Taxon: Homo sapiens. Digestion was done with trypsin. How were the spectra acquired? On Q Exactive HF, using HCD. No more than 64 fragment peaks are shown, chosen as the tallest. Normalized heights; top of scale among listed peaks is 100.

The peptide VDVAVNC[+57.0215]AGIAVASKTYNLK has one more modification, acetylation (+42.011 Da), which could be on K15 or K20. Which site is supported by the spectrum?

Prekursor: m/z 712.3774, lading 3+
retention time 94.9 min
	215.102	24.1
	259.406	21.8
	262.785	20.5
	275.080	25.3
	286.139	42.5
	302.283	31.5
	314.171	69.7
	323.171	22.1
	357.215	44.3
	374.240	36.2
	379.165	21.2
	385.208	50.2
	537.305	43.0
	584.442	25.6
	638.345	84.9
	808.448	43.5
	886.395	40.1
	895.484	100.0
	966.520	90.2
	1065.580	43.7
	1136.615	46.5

Modified at K15: VDVAVNC[+57.0215]AGIAVASK[+42.0106]TYNLK. Putting the modification on K15 matches y3 at 374.240, y4 at 537.305 and y5 at 638.345; putting it on K20 does not.

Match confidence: 99%
Peak identities: 215.102 b2, 275.080 int NC[+57.0215], 286.139 int DVA, 314.171 b3, 357.215 y3-17, 374.240 y3, 385.208 b4, 537.305 y4, 638.345 y5, 808.448 y6, 886.395 b9, 895.484 y7, 966.520 y8, 1065.580 y9, 1136.615 y10